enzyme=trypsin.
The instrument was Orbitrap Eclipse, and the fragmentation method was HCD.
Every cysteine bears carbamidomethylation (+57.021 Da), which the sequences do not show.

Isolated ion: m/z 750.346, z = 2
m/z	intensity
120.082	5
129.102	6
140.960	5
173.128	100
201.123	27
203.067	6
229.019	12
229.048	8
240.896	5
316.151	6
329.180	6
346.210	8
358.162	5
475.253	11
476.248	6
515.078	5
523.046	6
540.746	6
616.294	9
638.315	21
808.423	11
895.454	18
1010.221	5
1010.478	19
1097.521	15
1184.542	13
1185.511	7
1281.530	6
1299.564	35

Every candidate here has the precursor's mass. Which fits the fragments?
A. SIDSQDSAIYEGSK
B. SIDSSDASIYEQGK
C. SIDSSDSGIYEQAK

C = SIDSSDSGIYEQAK. Matches (b and y ions) = 5 for A, 7 for B and 11 for C.

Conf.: confident
Ion assignments:
- y(3) +QAK, 346.21
- y(4) +E, 475.25
- y(5) +Y, 638.32
- y(7) +GI, 808.42
- y(8) +S, 895.45
- y(9) +D, 1010.48
- y(10) +S, 1097.52
- y(11) +S, 1184.54
- y(12) +D, 1299.56
- b(2) +SI, 201.12
- b(3) +D, 316.15
- y(1)-H2O, 129.10
- y(3)-NH3, 329.18
- y(10)-NH3++, 540.75
- a(2), 173.13
- DS internal, 203.07